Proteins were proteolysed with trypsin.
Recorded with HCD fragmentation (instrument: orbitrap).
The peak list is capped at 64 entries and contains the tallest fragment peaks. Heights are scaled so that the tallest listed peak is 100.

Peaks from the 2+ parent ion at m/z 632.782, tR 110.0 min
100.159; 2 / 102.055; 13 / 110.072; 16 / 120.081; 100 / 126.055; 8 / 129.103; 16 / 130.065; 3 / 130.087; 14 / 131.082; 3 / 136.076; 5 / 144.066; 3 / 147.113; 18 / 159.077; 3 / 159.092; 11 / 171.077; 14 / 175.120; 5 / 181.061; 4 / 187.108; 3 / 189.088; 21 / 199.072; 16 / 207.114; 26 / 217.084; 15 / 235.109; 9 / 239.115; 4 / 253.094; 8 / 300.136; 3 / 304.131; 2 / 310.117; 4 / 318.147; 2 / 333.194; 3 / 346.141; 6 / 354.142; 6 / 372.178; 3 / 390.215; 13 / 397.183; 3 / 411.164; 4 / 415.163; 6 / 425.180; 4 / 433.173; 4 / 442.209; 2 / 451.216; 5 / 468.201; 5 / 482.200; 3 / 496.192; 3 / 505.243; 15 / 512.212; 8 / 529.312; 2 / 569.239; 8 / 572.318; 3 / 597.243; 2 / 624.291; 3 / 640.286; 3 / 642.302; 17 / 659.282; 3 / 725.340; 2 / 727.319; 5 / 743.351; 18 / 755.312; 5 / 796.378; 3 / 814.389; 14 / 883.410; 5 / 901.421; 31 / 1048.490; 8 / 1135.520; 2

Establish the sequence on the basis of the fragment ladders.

From precursor m/z 632.782 and charge 2+, the neutral mass comes to 1263.549 Da.

Beginning at water plus a proton (19.018), read the y ions from the C-terminus:
y1 147.113: +128.095 = K
y2 333.194: +186.081 = W
y3 390.215: +57.021 = G
y4 505.243: +115.028 = possibly D
y5 642.302: +137.059 = H
y6 743.351: +101.049 = T
y7 814.389: +71.038 = A
y8 901.421: +87.032 = S
y9 1048.490: +147.069 = F
y10 1135.520: +87.030 = S
Difference between MH+ and the last y ion: 129.04 = E

Together the steps give ESFSATH<gap 115.028>GWK, with each open stretch written as its mass.

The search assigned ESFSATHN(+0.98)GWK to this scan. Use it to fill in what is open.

115.028 Da is N(+0.98), whose residues add up to 115.027.
The whole peptide comes to 1263.552 Da, against 1263.549 measured.

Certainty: near certain, 99%
What each peak is: 120.08 -> Imm-F | 901.42 -> y8 | 207.11 -> int(SF-CO) | 189.09 -> a2 | 743.35 -> y6 | 147.11 -> y1 | 642.30 -> y5 | 199.07 -> b2-H2O | 110.07 -> Imm-H | 129.10 -> y1-H2O | 505.24 -> y4 | 217.08 -> b2 | 814.39 -> y7 | 130.09 -> y1-NH3 | 102.06 -> a1 | 390.22 -> y3 | 159.09 -> Imm-W | 235.11 -> int(SF) | 253.09 -> int(HN(+0.98)) | 1048.49 -> y9 | 354.14 -> int(THN(+0.98)) | 346.14 -> b3-H2O | 451.22 -> y8 2+ | 883.41 -> y8-H2O | 239.12 -> int(TH) | 433.17 -> b4-H2O | 425.18 -> int(ATHN(+0.98)) | 411.16 -> int(THN(+0.98)G) | 310.12 -> int(HN(+0.98)G) | 333.19 -> y2 | 397.18 -> int(SATH) | 131.08 -> int(SA-CO) | 159.08 -> int(SA) | 372.18 -> y6 2+ | 796.38 -> y7-H2O | 442.21 -> y8-H2O 2+ | 1135.52 -> y10 | 725.34 -> y6-H2O